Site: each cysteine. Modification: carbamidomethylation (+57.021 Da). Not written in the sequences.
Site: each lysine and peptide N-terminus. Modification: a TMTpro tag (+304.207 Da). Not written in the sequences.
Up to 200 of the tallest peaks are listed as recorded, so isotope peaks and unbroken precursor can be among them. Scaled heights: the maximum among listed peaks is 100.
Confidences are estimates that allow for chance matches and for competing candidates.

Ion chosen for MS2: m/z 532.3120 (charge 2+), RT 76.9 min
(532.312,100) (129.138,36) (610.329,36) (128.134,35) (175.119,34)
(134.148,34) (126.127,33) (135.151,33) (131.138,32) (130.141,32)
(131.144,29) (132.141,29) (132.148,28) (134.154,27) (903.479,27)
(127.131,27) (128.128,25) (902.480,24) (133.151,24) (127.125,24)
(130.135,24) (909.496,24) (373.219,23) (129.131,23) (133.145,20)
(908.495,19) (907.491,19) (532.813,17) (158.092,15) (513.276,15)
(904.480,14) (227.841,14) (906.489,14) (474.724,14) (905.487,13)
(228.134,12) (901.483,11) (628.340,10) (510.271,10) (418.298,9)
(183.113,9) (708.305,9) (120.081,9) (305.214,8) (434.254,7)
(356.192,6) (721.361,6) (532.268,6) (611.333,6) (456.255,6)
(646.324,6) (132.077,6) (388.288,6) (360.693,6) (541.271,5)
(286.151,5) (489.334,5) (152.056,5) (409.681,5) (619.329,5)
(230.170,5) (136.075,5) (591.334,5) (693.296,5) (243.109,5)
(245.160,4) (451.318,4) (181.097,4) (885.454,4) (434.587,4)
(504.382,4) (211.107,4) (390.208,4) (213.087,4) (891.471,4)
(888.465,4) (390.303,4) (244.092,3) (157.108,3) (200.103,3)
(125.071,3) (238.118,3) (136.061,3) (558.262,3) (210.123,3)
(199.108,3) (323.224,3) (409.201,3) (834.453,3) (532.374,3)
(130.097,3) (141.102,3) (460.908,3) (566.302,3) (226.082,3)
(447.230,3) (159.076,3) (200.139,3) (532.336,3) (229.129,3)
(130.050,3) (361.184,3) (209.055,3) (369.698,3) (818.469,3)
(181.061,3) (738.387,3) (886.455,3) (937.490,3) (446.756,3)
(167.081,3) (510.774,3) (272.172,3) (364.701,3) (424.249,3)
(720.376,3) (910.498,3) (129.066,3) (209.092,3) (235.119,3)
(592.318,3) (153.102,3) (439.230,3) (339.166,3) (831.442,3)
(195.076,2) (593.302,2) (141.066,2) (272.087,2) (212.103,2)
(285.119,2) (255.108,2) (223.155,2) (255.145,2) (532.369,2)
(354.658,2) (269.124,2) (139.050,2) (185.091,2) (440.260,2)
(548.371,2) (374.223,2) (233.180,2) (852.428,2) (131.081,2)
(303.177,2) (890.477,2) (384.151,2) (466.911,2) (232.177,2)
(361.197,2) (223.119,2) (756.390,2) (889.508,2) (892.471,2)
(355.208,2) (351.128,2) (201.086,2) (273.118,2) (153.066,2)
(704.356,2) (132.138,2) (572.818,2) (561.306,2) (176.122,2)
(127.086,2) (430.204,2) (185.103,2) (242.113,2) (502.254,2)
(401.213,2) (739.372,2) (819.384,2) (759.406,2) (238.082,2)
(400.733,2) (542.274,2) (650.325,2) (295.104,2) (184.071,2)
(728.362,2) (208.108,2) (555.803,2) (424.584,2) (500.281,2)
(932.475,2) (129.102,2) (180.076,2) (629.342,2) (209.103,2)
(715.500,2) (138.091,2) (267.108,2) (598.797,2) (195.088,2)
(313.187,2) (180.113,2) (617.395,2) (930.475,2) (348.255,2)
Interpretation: LAQGSGAR
P(correct): 90%
Formula: C38[13C]7H79N13[15N]2O14 | Theoretical neutral mass: 1062.6106 Da | Precursor error: -1.1 ppm | Share of listed intensity explained: 50% | Cleavages seen: 7 of 7 | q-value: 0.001 | Species: Homo sapiens | Neutral mass: 1062.609 Da | Order taken from the database: none
Annotation: 126.127 (reporter) | 127.125 (reporter) | 127.131 (reporter) | 128.128 (reporter) | 128.134 (reporter) | 129.131 (reporter) | 129.138 (reporter) | 130.135 (reporter) | 130.141 (reporter) | 131.138 (reporter) | 131.144 (reporter) | 132.138 (reporter) | 132.141 (reporter) | 132.148 (reporter) | 133.145 (reporter) | 133.151 (reporter) | 134.148 (reporter) | 134.154 (reporter) | 135.151 (reporter) | 157.108 (y1-H2O) | 158.092 (y1-NH3) | 175.119 (y1) | 176.122 (y1 iso1) | 229.129 (y2-NH3) | 286.151 (y3-NH3) | 303.177 (y3) | 305.214 (whole tag) | 390.208 (y4) | 390.303 (a1) | 418.298 (b1) | 430.204 (y5-NH3) | 447.230 (y5) | 489.334 (b2) | 532.312 (prec^2) | 558.262 (y6-NH3) | 617.395 (b3) | 646.324 (y7) | 818.469 (b6) | 889.508 (b7)

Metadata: In terms of species, the sample is from Homo sapiens. The digestion used trypsin. Peptides were fragmented with HCD.